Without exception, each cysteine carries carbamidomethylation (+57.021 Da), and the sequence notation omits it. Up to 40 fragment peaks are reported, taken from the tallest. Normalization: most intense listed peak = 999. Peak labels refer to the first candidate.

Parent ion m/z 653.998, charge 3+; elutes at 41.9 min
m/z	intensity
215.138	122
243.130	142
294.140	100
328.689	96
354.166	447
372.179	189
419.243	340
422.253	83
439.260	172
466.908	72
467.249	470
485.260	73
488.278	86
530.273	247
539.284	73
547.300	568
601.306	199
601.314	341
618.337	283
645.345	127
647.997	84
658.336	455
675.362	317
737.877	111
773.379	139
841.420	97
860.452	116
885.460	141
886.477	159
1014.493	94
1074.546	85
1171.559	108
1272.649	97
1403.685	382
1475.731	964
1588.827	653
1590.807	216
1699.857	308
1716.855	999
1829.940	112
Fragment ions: none
Top candidate: no peptide assigned
Precursor neutral mass: 1958.972 Da

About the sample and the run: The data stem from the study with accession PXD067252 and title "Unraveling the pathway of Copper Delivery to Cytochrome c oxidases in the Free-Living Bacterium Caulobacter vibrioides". This one is from Caulobacter vibrioides NA1000. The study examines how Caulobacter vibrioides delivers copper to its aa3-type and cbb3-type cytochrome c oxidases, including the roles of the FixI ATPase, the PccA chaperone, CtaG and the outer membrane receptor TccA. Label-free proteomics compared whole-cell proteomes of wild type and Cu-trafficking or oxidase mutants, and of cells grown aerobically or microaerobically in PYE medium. Experimental condition: strain: NA1000; material: whole cells. Proteins were subjected to digestion with trypsin. Instrument for these spectra: timsTOF Pro.